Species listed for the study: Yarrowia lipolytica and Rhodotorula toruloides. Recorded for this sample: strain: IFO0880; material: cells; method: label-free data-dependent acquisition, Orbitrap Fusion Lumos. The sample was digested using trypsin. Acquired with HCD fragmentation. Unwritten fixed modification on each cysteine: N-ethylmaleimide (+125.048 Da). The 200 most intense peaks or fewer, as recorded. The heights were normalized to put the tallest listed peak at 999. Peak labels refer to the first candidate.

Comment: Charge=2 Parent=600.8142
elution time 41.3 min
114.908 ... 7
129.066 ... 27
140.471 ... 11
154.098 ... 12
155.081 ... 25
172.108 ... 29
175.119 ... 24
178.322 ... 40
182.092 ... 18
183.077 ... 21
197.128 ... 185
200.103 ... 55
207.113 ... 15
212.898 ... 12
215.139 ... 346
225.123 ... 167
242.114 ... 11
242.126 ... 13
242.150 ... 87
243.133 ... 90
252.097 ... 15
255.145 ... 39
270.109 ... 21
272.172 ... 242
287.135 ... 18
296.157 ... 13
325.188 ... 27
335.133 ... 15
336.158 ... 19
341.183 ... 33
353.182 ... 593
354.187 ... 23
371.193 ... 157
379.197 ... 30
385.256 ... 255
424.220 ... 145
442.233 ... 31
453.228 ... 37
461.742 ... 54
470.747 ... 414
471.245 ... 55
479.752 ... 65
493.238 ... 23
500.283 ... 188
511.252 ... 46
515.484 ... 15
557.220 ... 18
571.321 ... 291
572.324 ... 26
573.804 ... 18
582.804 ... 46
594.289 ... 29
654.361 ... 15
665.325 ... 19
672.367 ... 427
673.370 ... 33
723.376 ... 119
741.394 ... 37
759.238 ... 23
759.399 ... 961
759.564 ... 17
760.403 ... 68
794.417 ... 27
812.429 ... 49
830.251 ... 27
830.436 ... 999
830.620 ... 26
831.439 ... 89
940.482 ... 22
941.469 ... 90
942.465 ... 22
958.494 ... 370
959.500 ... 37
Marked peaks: y1 +R at 175.12, y2 +P at 272.17, y3 +L at 385.26, y4 +D at 500.28, y5 +A at 571.32, y6 +T at 672.37, y7 +S at 759.40, y8 +A at 830.44, y9 +Q at 958.49, y9++ at 479.75, b2 +EL at 243.13, b3 +Q at 371.19, b4 +A at 442.23, y2-NH3 at 255.15, y6-H2O at 654.36, y7-H2O at 741.39, y8-H2O at 812.43, y9-H2O at 940.48, y9-NH3 at 941.47, y9-H2O++ at 470.75, b2-H2O at 225.12, b3-H2O at 353.18, b4-H2O at 424.22, b5-H2O at 511.25, a2 at 215.14, internal-QA-CO at 172.11, internal-QA at 200.10, internal-LQ at 242.15, internal-QAS at 287.14, b3-H2O isotope at 354.19, y9-H2O++ isotope at 471.25, y5 isotope at 572.32, y6 isotope at 673.37, y7 isotope at 760.40, y8 isotope at 831.44, y9-NH3 isotope at 942.47, y9 isotope at 959.50
Candidate peptides: {"ELQASTADLPR": "very strong"}
Modifications: none
Error: -0.6 ppm
Cleavages seen: 9 of 10
Precursor neutral mass: 1199.614 Da
Order not shown by the fragments: E1-L2